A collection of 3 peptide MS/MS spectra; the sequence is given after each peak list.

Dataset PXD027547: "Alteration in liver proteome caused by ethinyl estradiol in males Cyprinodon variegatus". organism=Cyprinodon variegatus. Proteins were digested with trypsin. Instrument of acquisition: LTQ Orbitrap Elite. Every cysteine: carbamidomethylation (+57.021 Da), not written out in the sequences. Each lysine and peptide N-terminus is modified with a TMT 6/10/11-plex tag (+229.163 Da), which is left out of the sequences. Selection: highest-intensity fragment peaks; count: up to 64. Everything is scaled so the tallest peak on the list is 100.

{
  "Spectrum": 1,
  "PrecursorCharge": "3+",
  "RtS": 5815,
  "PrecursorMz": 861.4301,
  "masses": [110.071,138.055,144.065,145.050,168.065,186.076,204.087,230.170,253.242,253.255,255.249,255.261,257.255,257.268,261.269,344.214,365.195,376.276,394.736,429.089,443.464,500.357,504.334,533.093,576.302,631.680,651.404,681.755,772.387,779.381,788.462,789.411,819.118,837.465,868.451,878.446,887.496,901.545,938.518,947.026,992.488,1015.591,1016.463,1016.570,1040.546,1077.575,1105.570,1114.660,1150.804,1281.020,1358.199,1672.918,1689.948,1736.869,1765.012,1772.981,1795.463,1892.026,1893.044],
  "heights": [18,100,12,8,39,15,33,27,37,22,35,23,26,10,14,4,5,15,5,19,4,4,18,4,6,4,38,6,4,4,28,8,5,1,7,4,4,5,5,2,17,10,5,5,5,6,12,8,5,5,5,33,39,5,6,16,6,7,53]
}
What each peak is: y1 376.28; y2 504.33; y3 651.40; y4 788.46; y4^2+ 394.74; y5 901.55; y6 1015.59; y7 1114.66; b1 344.21; b3 576.30; b5 789.41; b5-NH3 772.39; ox HexNAc fragment 138.06; ox HexNAc fragment 144.07; ox HexNAc-2H2O 168.07; ox HexNAc-H2O 186.08; ox HexNAc 204.09; Y1^3+ 631.68; Y1^2+ 947.03; Y0 1689.95; Y1 1893.04; internal-NLH 365.20; imm. H 110.07; intact tag 230.17
Putative peptide: N[Glycan:HexNAc2Hex3]MTVNLHFQK, fairly high, 90%
Bonds covered: 8 of 9 | Order not fixed by the main ion series: M2-T3

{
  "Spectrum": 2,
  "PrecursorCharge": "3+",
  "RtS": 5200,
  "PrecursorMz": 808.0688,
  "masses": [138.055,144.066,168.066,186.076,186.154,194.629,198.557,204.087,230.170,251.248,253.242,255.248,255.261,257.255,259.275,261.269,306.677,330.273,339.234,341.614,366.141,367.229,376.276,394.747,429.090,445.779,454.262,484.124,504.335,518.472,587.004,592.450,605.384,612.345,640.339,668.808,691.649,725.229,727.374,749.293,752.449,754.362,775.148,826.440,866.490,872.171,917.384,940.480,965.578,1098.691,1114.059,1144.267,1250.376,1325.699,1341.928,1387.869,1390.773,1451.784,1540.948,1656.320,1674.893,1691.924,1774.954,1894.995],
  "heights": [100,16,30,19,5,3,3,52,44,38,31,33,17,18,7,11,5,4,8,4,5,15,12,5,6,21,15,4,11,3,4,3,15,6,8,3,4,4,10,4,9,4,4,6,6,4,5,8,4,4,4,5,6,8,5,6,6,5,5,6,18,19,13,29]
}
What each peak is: y1 376.28; y2 504.34; y3 605.38; y4 752.45; y5 866.49; y9 1325.70; b1 367.23; b2 454.26; b3 640.34; b4 727.37; b5 826.44; b6 940.48; a1 339.23; a3 612.35; ox HexNAc fragment 138.06; ox HexNAc fragment 144.07; ox HexNAc-2H2O 168.07; ox HexNAc-H2O 186.08; ox HexNAc 204.09; ox HexHexNAc 366.14; Y0 1691.92; Y1 1895.00; intact tag 230.17
Putative peptide: HSWSVN[Glycan:HexNAc2Hex2]FTQK, fairly high, 90%
Bonds covered: 9 of 9 | Order not fixed by the main ion series: none

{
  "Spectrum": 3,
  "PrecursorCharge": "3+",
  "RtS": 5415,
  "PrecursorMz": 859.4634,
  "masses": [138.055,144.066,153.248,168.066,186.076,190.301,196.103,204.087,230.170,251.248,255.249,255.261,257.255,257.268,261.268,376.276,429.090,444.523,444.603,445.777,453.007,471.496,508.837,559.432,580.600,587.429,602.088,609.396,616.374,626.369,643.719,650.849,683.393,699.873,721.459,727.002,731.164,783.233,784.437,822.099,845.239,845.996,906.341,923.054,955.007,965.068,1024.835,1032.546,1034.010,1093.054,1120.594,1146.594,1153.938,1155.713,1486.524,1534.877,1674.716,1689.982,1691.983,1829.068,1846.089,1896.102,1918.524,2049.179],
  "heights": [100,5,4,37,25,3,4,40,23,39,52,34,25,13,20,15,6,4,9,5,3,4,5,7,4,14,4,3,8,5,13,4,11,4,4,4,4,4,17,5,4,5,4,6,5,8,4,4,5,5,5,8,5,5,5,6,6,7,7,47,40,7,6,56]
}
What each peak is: y1 376.28; y3 626.37; y4 683.39; y5 784.44; y7 1032.55; y8 1146.59; b1 587.43; a1 559.43; ox HexNAc fragment 138.06; ox HexNAc fragment 144.07; ox HexNAc-2H2O 168.07; ox HexNAc-H2O 186.08; ox HexNAc 204.09; Y0 1846.09; Y1 2049.18; intact tag 230.17
Putative peptide: KLN[Glycan:HexNAc2Hex2]FTTGSYK, fairly high, 90%
Bonds covered: 7 of 9 | Order not fixed by the main ion series: F4-T5, S8-Y9